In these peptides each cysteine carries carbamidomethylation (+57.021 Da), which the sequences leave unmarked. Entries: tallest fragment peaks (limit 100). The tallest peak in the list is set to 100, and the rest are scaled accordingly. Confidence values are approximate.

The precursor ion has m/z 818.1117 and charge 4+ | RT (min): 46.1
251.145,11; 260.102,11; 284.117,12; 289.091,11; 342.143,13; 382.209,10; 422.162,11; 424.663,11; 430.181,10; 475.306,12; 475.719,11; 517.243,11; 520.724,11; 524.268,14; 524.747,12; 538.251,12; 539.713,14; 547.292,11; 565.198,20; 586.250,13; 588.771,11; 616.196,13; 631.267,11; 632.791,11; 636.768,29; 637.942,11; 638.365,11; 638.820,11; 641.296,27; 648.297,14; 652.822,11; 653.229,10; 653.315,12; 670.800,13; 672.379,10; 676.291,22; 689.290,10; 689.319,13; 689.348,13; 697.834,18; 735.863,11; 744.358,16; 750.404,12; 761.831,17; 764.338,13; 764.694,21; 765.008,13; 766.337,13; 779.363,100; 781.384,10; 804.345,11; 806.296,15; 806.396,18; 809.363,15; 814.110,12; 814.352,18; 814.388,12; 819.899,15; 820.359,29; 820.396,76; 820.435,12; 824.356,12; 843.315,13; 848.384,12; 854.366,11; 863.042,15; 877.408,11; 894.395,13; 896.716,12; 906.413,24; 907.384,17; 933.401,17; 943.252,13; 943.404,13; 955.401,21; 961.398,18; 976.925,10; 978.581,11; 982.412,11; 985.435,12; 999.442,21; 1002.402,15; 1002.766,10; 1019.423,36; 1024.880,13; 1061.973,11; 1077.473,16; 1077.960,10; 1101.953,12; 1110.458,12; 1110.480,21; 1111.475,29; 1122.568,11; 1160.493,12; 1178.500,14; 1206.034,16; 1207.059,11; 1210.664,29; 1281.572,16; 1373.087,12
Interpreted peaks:
* 779.363 = y7
* 933.401 = y9
* 999.442 = y18++
* 863.042 = y23+++
* 1373.087 = y25++
* 251.145 = b2
* 342.143 = b6++
* 843.315 = b7
* 422.162 = b7++
* 586.250 = b10++
* 636.768 = b11++
* 761.831 = b13++
* 1019.423 = b17++
* 430.181 = y8-NH3++
* 520.724 = b9-NH3++
* 1110.480 = b19-H2O++
* 1160.493 = b20-NH3++
Candidate sequences:
1. LHCNSACLTNTIHCPEELSVGN[Ammonia-loss]PEGAFMK - very low, 35%
Neutral mass: 3268.418 Da

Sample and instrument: Conditions of this sample: organism: Macaca fascicularis; material: sperm. Proteolysis: trypsin. The mass spectrometer was timsTOF Pro.